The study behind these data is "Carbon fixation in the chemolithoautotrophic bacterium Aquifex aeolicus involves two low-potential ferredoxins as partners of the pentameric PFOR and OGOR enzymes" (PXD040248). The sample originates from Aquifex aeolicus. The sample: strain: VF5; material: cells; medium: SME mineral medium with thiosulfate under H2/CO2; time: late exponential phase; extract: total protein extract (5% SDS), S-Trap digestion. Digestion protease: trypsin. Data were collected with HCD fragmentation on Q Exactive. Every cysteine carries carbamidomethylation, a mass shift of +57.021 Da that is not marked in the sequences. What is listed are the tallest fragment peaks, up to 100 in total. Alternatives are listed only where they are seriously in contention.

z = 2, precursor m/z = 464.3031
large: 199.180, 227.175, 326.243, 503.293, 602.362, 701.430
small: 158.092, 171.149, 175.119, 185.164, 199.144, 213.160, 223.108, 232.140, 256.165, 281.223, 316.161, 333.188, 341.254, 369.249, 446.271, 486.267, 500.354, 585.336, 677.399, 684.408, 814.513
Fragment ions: y1-NH3+ at 158.09, int VV-CO at 171.15, y1+ at 175.12, int IV-CO at 185.16, int VV at 199.14, a2+ at 199.18, int IV at 213.16, b2+ at 227.18, y2+ at 232.14, int VVG at 256.17, y3-NH3+ at 316.16, b3+ at 326.24, y3+ at 333.19, int IVVG at 369.25, y4+ at 446.27, y5-NH3+ at 486.27, y5+ at 503.29, y6-NH3+ at 585.34, y6+ at 602.36, y7-NH3+ at 684.41, y7+ at 701.43, y8+ at 814.51
First choice: IIVVGITGR
Conf.: very high
Other possibilities: none
Formula: C42H78N12O11
Mass error: +0.4 ppm
Intensity explained: 97%
Taxon: Aquifex aeolicus
Precursor neutral mass: 926.592 Da
Order taken from the database: none